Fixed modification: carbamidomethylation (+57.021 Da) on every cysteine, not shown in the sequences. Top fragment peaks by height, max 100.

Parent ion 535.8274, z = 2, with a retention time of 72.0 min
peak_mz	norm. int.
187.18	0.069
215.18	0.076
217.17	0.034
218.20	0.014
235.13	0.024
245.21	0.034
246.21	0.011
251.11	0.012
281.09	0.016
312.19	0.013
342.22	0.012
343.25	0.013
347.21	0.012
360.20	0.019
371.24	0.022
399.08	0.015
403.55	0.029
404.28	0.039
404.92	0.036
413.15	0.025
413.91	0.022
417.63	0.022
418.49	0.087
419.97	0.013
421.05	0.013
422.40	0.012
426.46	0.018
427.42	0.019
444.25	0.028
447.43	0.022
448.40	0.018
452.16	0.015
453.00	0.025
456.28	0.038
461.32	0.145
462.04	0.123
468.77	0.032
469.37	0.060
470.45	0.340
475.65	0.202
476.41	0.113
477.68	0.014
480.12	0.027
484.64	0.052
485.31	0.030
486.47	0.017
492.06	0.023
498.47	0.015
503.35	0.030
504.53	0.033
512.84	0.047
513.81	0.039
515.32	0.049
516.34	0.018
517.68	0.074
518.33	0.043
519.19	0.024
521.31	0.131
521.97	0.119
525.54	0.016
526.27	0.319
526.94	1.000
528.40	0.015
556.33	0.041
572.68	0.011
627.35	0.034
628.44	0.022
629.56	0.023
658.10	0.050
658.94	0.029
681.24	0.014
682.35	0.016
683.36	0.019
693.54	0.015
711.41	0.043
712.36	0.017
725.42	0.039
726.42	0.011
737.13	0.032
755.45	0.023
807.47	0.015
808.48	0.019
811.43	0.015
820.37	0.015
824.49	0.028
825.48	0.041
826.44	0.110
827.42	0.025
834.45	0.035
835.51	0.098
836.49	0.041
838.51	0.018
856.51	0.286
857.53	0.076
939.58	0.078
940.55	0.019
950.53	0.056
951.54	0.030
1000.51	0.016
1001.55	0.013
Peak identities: y2 (245.21), y5 (556.33), y6 (627.35), y7 (755.45), y8 (856.51), y9²⁺ (485.31), b2 (215.18), b4 (444.25), b5 (515.32), b7 (711.41), b8 (826.44), b9 (939.58), b9²⁺ (470.45), b9-H2O²⁺ (461.32), a2 (187.18), precursor-H2O²⁺ (526.94), b5 isotope (516.34), b7 isotope (712.36), b8 isotope (827.42), y8 isotope (857.53), b9 isotope (940.55)
Match: TLTKAPVDLL (confidence 99%)
PTMs: none
Calculated mass: 1069.6383 Da
Share of listed intensity explained: 46%
Source protein: Complement C4-A (C4A, P0C0L4)
Residues: 1201-1210
Taxon: Homo sapiens
Residues the ladder does not order: P6-V7

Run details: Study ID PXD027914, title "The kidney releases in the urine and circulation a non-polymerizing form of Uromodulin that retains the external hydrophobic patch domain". Sampled organism(s): Homo sapiens. Conditions of this sample: method: Orbitrap Fusion Lumos, chymotrypsin digest, CID. enzyme=chymotrypsin. The spectra were recorded with CID fragmentation. The fragment scans are low resolution (about ±0.5 m/z).